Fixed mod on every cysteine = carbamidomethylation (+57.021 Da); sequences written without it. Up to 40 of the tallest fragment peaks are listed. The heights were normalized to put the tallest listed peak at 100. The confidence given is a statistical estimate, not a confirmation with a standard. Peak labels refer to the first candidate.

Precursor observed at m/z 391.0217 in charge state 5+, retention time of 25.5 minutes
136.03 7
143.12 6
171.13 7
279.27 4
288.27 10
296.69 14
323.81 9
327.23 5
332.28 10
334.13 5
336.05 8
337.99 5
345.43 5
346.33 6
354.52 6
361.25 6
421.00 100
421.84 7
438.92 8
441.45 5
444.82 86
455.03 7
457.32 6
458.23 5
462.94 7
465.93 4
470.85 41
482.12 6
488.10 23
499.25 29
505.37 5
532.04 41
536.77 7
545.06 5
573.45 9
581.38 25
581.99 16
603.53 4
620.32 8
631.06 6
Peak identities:
136.03: immonium Y
336.05: y9+++
361.25: y3
421.00: y12+++
444.82: y13+++
457.32: b4
499.25: y14+++
532.04: y10++
573.45: y5
581.38: y11++
620.32: b5
631.06: y12++
Proposed sequence: AKEQYAVVGHSAHIVTLK [90%]
Mods: none
Molecular formula: C88H143N25O25
Calculated mass: 1950.0687 Da
Precursor error: +1.8 ppm
Share of listed intensity explained: 58%
Protein: Attractin (ATRN, O75882)
Organism: Homo sapiens
Neutral mass: 1950.072 Da
Residues whose order the peaks leave open: A1-Q4, H10-H13, I14-V15, T16-K18

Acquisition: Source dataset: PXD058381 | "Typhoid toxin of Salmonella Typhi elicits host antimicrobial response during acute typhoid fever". The material is from Homo sapiens. Sample conditions: material: blood plasma, immunodepleted of 14 abundant proteins. Enzyme used for proteolysis: trypsin. The measurements used LTQ Orbitrap Elite as the mass spectrometer and CID for fragmentation. Fragment tolerance: 0.5 m/z.